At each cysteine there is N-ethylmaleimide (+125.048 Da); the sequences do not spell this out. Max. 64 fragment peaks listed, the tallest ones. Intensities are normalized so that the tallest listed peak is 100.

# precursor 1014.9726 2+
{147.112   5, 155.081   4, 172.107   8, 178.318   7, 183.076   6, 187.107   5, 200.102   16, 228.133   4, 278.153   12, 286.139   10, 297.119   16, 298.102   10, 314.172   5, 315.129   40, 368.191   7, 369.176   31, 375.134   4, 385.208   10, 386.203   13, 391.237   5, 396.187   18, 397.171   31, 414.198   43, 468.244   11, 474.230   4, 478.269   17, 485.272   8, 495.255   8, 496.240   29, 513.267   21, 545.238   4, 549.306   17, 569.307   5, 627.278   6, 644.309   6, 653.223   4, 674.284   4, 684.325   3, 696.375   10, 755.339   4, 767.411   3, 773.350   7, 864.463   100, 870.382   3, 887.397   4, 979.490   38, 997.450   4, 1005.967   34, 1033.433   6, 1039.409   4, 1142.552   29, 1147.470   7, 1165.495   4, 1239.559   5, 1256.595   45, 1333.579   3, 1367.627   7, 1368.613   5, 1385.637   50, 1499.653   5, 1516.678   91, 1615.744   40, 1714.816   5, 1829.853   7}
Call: QADVVMENYDPAFASIMK, near certain, 99%
PTMs: none; Formula: C89H137N21O29S2; Calculated mass: 2027.9332 Da; Mass error: -1.3 ppm; Bond coverage: 16 of 17; Precursor neutral mass: 2027.931 Da; Residues the ladder does not order: Q1-A2
Marked peaks: 147.11 y1, 172.11 a2, 183.08 b2-NH3, 200.10 b2, 278.15 y2, 286.14 internal ADV, 297.12 b3-H2O, 298.10 b3-NH3, 314.17 internal DVV, 315.13 b3, 375.13 internal MEN, 385.21 internal ADVV, 386.20 a4, 391.24 y3, 396.19 b4-H2O, 397.17 b4-NH3, 414.20 b4, 478.27 y4, 485.27 a5, 495.26 b5-H2O, 496.24 b5-NH3, 513.27 b5, 549.31 y5, 627.28 b6-NH3, 644.31 b6, 696.38 y6, 755.34 b7-H2O, 767.41 y7, 773.35 b7, 864.46 y8, 887.40 b8, 979.49 y9, 1005.97 prec-H2O++, 1033.43 b9-NH3, 1142.55 y10, 1147.47 b10-H2O, 1239.56 y11-NH3, 1256.60 y11, 1333.58 b12, 1367.63 y12-H2O, 1368.61 y12-NH3, 1385.64 y12, 1499.65 y13-NH3, 1516.68 y13, 1615.74 y14, 1714.82 y15, 1829.85 y16

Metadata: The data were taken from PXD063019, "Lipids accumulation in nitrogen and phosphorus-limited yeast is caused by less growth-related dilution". Organisms in this study: Yarrowia lipolytica and Rhodotorula toruloides. The sample: strain: IFO0880; material: cells; method: label-free data-dependent acquisition, Orbitrap Fusion Lumos. Cleaved with trypsin. Fragment ions were generated by HCD.